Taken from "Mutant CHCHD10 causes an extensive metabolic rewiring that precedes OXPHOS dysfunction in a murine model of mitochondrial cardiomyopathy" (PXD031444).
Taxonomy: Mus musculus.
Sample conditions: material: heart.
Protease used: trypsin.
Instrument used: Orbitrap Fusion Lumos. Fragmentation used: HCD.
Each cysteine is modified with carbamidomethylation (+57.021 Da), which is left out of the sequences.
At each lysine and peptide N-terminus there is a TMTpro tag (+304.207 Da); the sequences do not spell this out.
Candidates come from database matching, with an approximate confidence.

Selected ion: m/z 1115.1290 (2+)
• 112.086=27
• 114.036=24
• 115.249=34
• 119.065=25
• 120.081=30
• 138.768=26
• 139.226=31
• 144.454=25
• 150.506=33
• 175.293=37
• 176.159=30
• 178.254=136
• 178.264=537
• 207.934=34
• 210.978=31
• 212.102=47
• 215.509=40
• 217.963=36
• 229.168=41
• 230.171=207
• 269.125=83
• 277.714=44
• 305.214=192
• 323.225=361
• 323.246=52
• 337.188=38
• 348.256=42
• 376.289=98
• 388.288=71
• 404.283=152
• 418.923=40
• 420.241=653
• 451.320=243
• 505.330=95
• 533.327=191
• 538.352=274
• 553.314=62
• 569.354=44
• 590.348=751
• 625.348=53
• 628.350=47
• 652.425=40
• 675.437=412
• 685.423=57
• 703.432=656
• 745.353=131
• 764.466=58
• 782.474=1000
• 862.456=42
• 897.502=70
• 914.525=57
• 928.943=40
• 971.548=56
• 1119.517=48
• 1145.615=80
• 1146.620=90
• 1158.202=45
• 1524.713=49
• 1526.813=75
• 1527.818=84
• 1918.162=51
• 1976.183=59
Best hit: DIGLPNGLTFDPFSK (99%)
Chemical formula: C91[13C]14H163N19[15N]4O29; Calculated monoisotopic mass: 2228.2338 Da; Cleavages seen: 12 of 14; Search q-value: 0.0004; Observed mass: 2228.243 Da; Order not shown by the fragments: P5-N6, T9-F10
Peak labels:
ion	m/z
y4	782.474
b3	590.348
b4	703.432
b1	420.241
a4	675.437
y2	538.352
y1	451.320
whole tag	305.214
b2	533.327
a2	505.330
y7 M+1	1146.620
y11 M+1	1527.818
int(PNG)	269.125
y7	1145.615
y11	1526.813
y5	897.502
y4-H2O	764.466
b6	914.525
y3	685.423
b7	971.548
int(PN)	212.102
imm. F	120.081